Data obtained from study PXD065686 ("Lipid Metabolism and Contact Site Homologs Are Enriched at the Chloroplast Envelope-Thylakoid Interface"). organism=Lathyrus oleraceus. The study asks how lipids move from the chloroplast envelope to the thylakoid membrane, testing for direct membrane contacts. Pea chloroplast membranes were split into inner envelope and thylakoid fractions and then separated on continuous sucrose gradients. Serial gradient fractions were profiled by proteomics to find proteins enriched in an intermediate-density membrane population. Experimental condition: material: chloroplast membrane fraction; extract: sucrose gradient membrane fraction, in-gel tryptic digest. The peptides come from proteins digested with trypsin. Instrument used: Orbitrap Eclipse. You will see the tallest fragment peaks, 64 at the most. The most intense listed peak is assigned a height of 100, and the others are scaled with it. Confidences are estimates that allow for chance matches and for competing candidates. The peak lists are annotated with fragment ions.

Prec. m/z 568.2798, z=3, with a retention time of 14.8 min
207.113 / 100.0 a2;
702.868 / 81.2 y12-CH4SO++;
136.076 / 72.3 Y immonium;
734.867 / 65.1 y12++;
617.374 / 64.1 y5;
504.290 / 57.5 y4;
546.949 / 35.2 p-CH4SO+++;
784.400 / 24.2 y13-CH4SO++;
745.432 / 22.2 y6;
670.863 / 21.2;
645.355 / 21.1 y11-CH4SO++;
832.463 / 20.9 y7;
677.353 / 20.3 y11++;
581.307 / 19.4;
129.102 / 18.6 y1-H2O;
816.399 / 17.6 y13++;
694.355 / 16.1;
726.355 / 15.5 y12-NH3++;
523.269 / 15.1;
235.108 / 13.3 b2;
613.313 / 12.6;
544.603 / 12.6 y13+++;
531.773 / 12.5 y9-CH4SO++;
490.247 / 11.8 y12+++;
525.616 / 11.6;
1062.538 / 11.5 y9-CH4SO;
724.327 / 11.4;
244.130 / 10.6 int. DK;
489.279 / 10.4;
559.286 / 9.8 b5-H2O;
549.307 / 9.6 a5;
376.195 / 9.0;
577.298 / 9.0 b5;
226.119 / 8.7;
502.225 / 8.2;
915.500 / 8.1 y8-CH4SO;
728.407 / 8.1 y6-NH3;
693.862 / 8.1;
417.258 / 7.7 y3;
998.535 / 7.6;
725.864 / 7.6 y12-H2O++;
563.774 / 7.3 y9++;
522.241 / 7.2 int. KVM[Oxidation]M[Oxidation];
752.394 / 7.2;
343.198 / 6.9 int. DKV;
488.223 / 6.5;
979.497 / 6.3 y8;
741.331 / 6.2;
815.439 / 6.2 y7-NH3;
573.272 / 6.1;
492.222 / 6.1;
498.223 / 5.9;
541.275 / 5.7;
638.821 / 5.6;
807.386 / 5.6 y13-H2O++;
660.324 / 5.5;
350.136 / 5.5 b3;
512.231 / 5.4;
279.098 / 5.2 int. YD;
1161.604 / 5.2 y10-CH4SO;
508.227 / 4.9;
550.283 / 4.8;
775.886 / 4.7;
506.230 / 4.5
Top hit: AYDKVM[Oxidation]M[Oxidation]SQLSNRK
Probability: 99%
Modifications: oxidation on M6 and oxidation on M7 | Chemical formula: C70H119N21O24S2 | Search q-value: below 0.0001 | From protein: Uncharacterized protein (KIW84_030279, A0A9D5AZ73) | Location: 169-182 | Taxon: Pisum sativum | Neutral mass: 1701.818 Da